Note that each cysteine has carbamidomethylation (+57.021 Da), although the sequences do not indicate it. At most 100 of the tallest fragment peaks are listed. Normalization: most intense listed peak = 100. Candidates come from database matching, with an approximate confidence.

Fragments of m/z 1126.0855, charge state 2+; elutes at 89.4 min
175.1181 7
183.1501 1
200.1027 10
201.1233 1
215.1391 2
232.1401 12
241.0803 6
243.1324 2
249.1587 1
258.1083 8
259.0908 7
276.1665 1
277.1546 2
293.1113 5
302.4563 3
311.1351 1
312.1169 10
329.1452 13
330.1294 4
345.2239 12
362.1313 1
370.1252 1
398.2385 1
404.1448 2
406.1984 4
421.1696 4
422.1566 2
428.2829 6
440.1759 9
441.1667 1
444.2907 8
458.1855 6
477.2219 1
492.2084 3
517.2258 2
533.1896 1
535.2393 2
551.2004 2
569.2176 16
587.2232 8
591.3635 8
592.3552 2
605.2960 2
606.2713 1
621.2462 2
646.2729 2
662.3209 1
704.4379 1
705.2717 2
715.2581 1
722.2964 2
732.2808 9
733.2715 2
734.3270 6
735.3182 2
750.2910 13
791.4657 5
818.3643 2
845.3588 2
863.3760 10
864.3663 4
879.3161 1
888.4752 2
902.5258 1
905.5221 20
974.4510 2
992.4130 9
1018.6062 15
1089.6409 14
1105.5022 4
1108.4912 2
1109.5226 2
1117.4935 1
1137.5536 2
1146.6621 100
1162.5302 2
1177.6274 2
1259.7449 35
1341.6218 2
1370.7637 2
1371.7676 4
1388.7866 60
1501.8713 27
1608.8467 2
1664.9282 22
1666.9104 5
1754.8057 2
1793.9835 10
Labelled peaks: {"175.1181": "y1 +R", "232.1401": "y2 +G", "345.2239": "y3 +L", "444.2907": "y4 +V", "591.3635": "y5 +F", "704.4379": "y6 +L", "791.4657": "y7 +S", "905.5221": "y8 +N", "1018.6062": "y9 +I", "1089.6409": "y10 +A", "1146.6621": "y11 +G", "1259.7449": "y12 +I", "1388.7866": "y13 +E", "1501.8713": "y14 +I", "1664.9282": "y15 +Y", "1793.9835": "y16 +E", "259.0908": "b2 +EE", "330.1294": "b3 +A", "458.1855": "b4 +Q", "587.2232": "b5 +E", "750.2910": "b6 +Y", "863.3760": "b7 +I", "992.4130": "b8 +E", "1105.5022": "b9 +I", "1162.5302": "b10 +G", "1370.7637": "y13-H2O", "1371.7676": "y13-NH3", "888.4752": "y16-H2O^2+", "241.0803": "b2-H2O", "312.1169": "b3-H2O", "440.1759": "b4-H2O", "441.1667": "b4-NH3", "569.2176": "b5-H2O", "732.2808": "b6-H2O", "733.2715": "b6-NH3", "845.3588": "b7-H2O", "722.2964": "a6", "200.1027": "int(AQ)", "201.1233": "int(SL)", "215.1391": "int(IE-CO)", "243.1324": "int(IE)", "249.1587": "int(YI-CO)", "258.1083": "int(QE)", "277.1546": "int(YI)", "293.1113": "int(EY)", "311.1351": "int(EAQ-H2O)", "329.1452": "int(EAQ)", "406.1984": "int(EYI)", "421.1696": "int(QEY)", "492.2084": "int(AQEY)", "535.2393": "int(EYIE)"}
Call: EEAQEYIEIGAINSLFVLGR, probability 99%
Formula: C101H159N25O33
Theoretical neutral mass: 2250.1532 Da
Share of listed intensity explained: 88%
Bonds covered: 18 of 19
Organism: Nasonia vitripennis
Residues the ladder does not order: none

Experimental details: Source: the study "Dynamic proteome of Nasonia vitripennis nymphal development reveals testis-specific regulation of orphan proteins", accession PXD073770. The sample is from Nasonia vitripennis. Proteolytic enzyme: trypsin. The spectra were recorded on Q Exactive HF.